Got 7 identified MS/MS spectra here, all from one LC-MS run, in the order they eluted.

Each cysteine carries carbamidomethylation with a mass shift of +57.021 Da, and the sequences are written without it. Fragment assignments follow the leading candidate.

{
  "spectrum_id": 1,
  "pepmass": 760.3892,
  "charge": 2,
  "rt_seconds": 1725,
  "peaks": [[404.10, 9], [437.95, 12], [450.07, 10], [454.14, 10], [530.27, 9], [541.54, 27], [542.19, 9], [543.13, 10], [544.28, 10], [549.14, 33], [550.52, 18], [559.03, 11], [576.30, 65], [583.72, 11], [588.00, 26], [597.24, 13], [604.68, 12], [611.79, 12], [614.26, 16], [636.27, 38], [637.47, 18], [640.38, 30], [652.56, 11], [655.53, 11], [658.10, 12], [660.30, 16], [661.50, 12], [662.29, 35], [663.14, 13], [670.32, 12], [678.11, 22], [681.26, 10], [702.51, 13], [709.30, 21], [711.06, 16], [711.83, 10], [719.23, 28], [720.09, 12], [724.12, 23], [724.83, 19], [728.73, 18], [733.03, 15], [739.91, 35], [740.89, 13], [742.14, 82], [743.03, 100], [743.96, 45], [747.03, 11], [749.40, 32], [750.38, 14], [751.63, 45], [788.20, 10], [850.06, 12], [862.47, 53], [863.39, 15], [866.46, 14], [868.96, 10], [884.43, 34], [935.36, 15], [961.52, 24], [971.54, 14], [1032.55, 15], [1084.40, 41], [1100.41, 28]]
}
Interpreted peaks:
* 549.14 = y6
* 636.27 = y7
* 749.40 = y8
* 862.47 = y9
* 961.52 = y10
* 1032.55 = y11
* 884.43 = b10
* 971.54 = b11
* 542.19 = b7-NH3
* 640.38 = b8-H2O
* 866.46 = b10-H2O
* 751.63 = prec-H2O²⁺
* 750.38 = y8 iso1
* 863.39 = y9 iso1
Assignment: GTSGGQAVLISGSSNGK
Probability: 0.99
Not ruled out: none in contention
Chemical formula: C61H106N20O25
Precursor error: +0.0 ppm
Backbone bonds with an ion: 6 of 16
Residues whose order the peaks leave open: G1-Q6, G12-K17

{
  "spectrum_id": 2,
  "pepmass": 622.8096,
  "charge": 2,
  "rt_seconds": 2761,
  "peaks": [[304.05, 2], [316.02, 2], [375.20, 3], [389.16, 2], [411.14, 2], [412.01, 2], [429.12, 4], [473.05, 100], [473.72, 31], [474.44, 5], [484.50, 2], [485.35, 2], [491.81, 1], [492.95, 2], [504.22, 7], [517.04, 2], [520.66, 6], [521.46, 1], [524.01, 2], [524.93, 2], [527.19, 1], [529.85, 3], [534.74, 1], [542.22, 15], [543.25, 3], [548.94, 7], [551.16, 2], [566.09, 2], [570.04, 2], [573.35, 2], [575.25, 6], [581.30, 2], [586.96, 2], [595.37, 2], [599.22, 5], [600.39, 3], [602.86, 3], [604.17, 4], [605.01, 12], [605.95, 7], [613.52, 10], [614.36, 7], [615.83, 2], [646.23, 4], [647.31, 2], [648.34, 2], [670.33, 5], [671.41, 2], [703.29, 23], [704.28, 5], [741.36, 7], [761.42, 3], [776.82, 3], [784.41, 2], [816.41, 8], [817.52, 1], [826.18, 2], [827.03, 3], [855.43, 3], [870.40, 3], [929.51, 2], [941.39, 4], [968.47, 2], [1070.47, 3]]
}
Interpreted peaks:
* 375.20 = y3
* 504.22 = y4
* 575.25 = y5
* 646.23 = y6
* 703.29 = y7
* 816.41 = y8
* 929.51 = y9
* 529.85 = y10²⁺
* 316.02 = b3
* 429.12 = b4
* 542.22 = b5
* 599.22 = b6
* 670.33 = b7
* 741.36 = b8
* 870.40 = b9
* 941.39 = b10
* 1070.47 = b11
* 581.30 = b6-H2O
* 613.52 = prec-H2O²⁺
* 543.25 = b5 iso1
* 647.31 = y6 iso1
* 671.41 = b7 iso1
* 704.28 = y7 iso1
* 817.52 = y8 iso1
Assignment: DAELLGAAEAER
Probability: 0.99
Not ruled out: none in contention
Chemical formula: C51H85N15O21
Precursor error: +0.2 ppm
Backbone bonds with an ion: 10 of 11
Residues whose order the peaks leave open: D1-A2

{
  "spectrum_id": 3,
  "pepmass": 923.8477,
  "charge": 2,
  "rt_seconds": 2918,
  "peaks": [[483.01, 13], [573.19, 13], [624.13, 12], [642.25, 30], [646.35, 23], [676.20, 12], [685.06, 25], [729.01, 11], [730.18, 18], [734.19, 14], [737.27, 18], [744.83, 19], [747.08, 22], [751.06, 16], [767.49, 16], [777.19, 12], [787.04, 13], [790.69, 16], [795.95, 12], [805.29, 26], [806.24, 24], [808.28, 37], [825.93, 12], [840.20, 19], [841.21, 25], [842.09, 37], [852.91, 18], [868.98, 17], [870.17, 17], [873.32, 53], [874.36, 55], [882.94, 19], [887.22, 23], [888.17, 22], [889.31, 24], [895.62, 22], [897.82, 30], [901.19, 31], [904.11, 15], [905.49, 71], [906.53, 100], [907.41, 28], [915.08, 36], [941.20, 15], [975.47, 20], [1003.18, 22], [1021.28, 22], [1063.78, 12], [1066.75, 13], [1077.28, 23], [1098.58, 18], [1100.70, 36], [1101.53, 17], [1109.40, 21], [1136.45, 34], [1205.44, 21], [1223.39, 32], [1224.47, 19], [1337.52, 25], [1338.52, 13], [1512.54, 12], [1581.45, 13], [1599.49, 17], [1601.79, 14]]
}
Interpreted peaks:
* 642.25 = y5
* 805.29 = y6
* 906.53 = y7
* 1021.28 = y8
* 1136.45 = y9
* 1223.39 = y10
* 1337.52 = y11
* 624.13 = b5
* 941.20 = b8
* 1512.54 = b12
* 1599.49 = b13
* 889.31 = y7-NH3
* 808.28 = b7-H2O
* 1581.45 = b13-H2O
* 1205.44 = b10 or y10-H2O
* 915.08 = prec-H2O²⁺
* 907.41 = y7 iso1
* 1224.47 = y10 iso1
* 1338.52 = y11 iso1
Assignment: SCDFNSDDTYCFSTK
Probability: 0.99
Not ruled out: none in contention
Chemical formula: C76H107N19O31S2
Precursor error: -0.7 ppm
Backbone bonds with an ion: 9 of 14
Residues whose order the peaks leave open: S1-F4, C11-F12, T14-K15

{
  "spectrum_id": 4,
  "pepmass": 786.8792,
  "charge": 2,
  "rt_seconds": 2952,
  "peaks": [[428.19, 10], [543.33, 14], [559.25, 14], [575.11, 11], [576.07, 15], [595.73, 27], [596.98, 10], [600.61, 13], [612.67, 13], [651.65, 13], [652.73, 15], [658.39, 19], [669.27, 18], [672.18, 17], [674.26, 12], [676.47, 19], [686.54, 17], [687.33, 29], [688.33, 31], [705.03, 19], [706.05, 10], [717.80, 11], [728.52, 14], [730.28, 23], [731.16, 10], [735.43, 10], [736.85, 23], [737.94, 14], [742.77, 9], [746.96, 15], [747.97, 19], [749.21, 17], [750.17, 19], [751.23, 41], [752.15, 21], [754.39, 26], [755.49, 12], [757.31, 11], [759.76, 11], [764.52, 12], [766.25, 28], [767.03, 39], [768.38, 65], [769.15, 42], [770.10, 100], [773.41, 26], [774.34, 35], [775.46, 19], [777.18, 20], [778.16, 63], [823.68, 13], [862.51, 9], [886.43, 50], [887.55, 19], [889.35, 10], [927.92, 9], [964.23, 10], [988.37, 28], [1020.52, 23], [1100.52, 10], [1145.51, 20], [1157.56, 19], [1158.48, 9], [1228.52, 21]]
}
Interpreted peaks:
* 428.19 = y4
* 543.33 = y5
* 773.41 = y7
* 886.43 = y8
* 1100.52 = y10
* 1157.56 = y11
* 1228.52 = y12
* 687.33 = b8
* 1145.51 = b12
* 669.27 = b8-H2O
* 658.39 = y6 or y13²⁺
* 778.16 = prec-H2O²⁺
* 887.55 = y8 iso1
* 1158.48 = y11 iso1
Assignment: ISGSAGDVLDDDPVGR
Probability: 0.99
Not ruled out: none in contention
Chemical formula: C64H105N19O27
Precursor error: +0.7 ppm
Backbone bonds with an ion: 7 of 15
Residues whose order the peaks leave open: I1-S4, D7-V8, P13-R16

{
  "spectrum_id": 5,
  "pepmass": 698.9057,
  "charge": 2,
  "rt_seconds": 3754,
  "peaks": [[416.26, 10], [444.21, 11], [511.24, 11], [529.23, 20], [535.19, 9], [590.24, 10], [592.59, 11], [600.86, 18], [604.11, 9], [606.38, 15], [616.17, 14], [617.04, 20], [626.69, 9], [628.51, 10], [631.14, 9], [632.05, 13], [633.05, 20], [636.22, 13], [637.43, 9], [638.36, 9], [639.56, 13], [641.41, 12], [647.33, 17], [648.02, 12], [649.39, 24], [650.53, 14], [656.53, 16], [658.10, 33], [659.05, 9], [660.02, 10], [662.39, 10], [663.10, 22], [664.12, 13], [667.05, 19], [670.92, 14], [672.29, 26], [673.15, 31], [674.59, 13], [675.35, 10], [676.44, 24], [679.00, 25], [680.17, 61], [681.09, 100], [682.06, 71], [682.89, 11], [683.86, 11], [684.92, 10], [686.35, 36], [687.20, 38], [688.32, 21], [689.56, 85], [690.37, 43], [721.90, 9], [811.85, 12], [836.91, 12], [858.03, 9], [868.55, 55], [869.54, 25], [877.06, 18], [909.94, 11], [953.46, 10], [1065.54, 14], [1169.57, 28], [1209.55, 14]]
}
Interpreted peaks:
* 444.21 = y4
* 658.10 = y6
* 868.55 = y8
* 1169.57 = y11
* 529.23 = b5
* 953.46 = b9
* 511.24 = b5-H2O
* 689.56 = prec-H2O²⁺
* 659.05 = y6 iso1
* 869.54 = y8 iso1
Assignment: INSDVPLTLSLPK
Probability: 0.90
Not ruled out: none in contention
Chemical formula: C63H109N15O20
Precursor error: -0.3 ppm
Backbone bonds with an ion: 4 of 12
Residues whose order the peaks leave open: I1-N2, S3-V5, P6-L7, T8-L9, S10-K13

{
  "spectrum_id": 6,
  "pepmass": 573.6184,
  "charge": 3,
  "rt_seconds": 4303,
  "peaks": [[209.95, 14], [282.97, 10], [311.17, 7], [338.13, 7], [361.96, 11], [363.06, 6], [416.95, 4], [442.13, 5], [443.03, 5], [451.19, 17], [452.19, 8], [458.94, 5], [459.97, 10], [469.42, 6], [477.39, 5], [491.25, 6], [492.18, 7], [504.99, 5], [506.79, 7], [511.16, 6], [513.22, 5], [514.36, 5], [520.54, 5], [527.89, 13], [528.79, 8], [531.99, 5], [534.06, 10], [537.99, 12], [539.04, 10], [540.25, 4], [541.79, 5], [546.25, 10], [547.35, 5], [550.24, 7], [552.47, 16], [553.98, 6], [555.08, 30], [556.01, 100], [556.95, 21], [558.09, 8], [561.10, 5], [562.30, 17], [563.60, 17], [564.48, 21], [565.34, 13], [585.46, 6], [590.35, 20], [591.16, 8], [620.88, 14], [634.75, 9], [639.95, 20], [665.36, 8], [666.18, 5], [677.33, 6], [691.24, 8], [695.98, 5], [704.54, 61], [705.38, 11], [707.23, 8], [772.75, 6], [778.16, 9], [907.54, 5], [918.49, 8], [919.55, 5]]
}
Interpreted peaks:
* 451.19 = y3
* 550.24 = y4
* 665.36 = y5
* 506.79 = y8²⁺
* 563.60 = y9²⁺
* 677.33 = y11²⁺
* 707.23 = b6
* 907.54 = b8
* 527.89 = b9²⁺
* 585.46 = b10²⁺
* 634.75 = b11²⁺
Assignment: IDHDILAEM(ox)DVLYR
Probability: 0.95
Not ruled out: IDHDILSEMDVLYR (0.05)
Chemical formula: C75H119N19O25S
Precursor error: -0.7 ppm
Backbone bonds with an ion: 7 of 13
Residues whose order the peaks leave open: I1-H3, D4-I5, A7-E8, L12-R14

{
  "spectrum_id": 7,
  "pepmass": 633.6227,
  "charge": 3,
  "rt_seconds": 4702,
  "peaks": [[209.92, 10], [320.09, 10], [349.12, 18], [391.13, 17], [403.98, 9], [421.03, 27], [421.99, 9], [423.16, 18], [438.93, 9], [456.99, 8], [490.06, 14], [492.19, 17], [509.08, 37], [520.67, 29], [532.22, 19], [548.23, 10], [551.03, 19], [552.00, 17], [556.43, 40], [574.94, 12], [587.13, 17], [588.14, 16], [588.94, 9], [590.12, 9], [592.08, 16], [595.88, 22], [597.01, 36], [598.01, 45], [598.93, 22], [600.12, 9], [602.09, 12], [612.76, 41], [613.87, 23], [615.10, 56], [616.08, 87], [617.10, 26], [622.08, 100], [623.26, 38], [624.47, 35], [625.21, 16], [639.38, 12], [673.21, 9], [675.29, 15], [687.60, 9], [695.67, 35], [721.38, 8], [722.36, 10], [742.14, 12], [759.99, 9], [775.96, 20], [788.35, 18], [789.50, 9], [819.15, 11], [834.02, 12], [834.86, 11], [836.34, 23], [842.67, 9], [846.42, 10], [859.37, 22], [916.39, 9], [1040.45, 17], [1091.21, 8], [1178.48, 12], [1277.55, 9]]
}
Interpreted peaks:
* 349.12 = y3
* 509.08 = y4
* 622.08 = y5
* 721.38 = y6
* 836.34 = y7
* 492.19 = y8²⁺
* 1040.45 = y9
* 520.67 = y9²⁺
* 556.43 = y10²⁺
* 612.76 = y11²⁺
* 834.02 = y15²⁺
* 675.29 = b6
* 788.35 = b7
* 859.37 = b8
* 916.39 = b9
* 532.22 = b10²⁺
* 1178.48 = b11
* 1277.55 = b12
* 639.38 = b12²⁺
* 695.67 = b13²⁺
* 775.96 = b14²⁺
* 623.26 = y5 iso1
* 789.50 = b7 iso1
Assignment: MTAIEELAGM(ox)DVLCSDK
Probability: 0.99
Not ruled out: none in contention
Chemical formula: C77H131N19O30S3
Precursor error: -0.5 ppm
Backbone bonds with an ion: 10 of 16
Residues whose order the peaks leave open: M1-T2, A3-E6, S15-K17

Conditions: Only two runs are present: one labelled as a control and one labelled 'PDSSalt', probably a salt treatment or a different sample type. Cleaved with trypsin. Peptide fragmentation: CID. Expect fragment mass errors of up to 0.5 m/z.